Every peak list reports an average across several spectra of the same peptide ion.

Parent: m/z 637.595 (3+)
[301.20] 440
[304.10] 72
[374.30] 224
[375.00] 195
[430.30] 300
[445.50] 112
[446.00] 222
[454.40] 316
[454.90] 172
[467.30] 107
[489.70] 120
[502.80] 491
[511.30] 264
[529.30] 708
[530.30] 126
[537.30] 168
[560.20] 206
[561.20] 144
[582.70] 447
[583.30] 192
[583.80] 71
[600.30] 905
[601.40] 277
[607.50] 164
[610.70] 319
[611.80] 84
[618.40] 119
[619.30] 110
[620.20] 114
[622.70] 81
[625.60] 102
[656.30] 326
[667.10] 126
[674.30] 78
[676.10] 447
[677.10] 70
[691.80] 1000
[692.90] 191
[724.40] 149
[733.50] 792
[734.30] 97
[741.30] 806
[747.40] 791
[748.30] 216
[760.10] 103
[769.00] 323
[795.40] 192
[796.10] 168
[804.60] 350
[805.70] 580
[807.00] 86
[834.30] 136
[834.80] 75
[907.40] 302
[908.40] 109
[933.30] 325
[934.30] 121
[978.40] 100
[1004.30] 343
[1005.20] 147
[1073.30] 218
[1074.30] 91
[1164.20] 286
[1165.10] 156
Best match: C[Pyro-carbamidomethyl]C[Carbamidomethyl]AADDKEAC[Carbamidomethyl]FAVEGPK
Estimated probability: 0.99
Calculated monoisotopic mass: 1909.7645 Da
Intensity explained: 75%
Organism: Bos taurus
Order not fixed by the main ion series: C1-C2, K7-E8, P16-K17
Fragment annotation: 301.20 y(3), 430.30 y(4), 529.30 y(5), 600.30 y(6), 747.40 y(7), 374.30 y(7)^2+, 907.40 y(8), 454.40 y(8)^2+, 978.40 y(9), 489.70 y(9)^2+, 618.40 y(11)^2+, 733.50 y(13)^2+, 769.00 y(14)^2+, 804.60 y(15)^2+, 304.10 b(2), 375.00 b(3), 446.00 b(4), 933.30 b(8), 467.30 b(8)^2+, 1004.30 b(9), 502.80 b(9)^2+, 582.70 b(10)^2+, 656.30 b(11)^2+, 691.80 b(12)^2+, 741.30 b(13)^2+, 805.70 b(14)^2+, 834.30 b(15)^2+, 511.30 y(5)-H2O, 676.10 b(6) or y(12)^2+, 530.30 y(5) M+1, 601.40 y(6) M+1, 748.30 y(7) M+1, 908.40 y(8) M+1, 934.30 b(8) M+1, 1005.20 b(9) M+1

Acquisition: Sampled organism(s): Bos taurus. Acquired with CID fragmentation. Fragment masses are of low resolution, good to about 0.5 m/z.